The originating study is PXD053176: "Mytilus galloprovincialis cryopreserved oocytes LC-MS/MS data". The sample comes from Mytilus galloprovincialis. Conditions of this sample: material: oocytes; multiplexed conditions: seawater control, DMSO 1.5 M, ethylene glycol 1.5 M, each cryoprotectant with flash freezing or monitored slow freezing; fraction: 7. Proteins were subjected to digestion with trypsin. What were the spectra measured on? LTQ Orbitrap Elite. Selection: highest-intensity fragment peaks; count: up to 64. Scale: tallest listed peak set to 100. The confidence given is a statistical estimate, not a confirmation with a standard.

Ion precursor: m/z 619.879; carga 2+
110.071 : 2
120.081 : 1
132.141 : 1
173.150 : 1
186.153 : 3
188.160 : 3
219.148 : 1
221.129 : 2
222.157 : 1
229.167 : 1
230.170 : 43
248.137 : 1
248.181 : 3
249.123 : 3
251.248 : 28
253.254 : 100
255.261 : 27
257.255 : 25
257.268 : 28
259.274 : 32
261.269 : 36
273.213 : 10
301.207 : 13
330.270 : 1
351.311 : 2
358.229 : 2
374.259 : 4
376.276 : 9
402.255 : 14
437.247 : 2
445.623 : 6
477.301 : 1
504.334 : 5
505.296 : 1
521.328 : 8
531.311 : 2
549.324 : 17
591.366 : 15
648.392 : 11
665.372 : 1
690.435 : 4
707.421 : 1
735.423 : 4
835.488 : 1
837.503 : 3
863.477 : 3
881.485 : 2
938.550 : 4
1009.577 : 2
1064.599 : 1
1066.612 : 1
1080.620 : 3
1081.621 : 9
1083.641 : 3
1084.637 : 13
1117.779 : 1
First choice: [+229.1629]-ATFVSQK[+229.1629]
ID confidence: probable
Modifications: a TMT 6/10/11-plex tag on the N-terminus and a TMT 6/10/11-plex tag on K7
Molecular formula: C51[13C]8H97N11[15N]2O15
Monoisotopic mass: 1237.7436 Da
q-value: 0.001
Organism: Mytilus galloprovincialis
Fragment assignments:
120.081	Imm-F
230.170	intact tag
273.213	a1
301.207	b1
374.259	a2
376.276	y1
402.255	b2
504.334	y2
521.328	a3
531.311	b3-18
549.324	b3
591.366	y3
648.392	b4
690.435	y4
735.423	b5
835.488	a6
837.503	y5
863.477	b6
938.550	y6